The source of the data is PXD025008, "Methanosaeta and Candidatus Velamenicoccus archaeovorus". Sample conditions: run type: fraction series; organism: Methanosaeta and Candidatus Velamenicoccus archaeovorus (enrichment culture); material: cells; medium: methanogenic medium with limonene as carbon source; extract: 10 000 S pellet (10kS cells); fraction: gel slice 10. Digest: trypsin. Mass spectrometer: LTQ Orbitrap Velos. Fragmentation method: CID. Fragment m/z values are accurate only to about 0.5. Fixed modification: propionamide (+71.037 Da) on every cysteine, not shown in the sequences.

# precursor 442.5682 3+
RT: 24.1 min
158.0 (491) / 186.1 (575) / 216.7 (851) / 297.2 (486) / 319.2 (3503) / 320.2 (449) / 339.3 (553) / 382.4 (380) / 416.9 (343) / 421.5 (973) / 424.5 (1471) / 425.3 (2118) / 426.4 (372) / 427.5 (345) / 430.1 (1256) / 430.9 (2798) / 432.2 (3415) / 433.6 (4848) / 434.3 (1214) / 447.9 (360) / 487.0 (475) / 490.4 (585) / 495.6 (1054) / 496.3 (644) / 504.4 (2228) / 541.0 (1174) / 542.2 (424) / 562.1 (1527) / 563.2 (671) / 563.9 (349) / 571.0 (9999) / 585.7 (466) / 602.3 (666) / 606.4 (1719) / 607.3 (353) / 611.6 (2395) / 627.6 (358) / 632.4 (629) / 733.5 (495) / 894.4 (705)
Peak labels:
* 186.1 = b2
* 216.7 = y4++
* 297.2 = b6++
* 319.2 = y3
* 416.9 = y8++
* 432.2 = y4
* 447.9 = b9++
* 504.4 = b10++
* 571.0 = y11++
* 606.4 = y12++
* 632.4 = y6
* 733.5 = y7
* 894.4 = b9
Candidates:
#1 NAGNHVTSIIGSR - 0.99
Modified residues: none; Elemental formula: C54H92N20O19; Matched intensity: 47%; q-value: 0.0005; Neutral mass: 1324.683 Da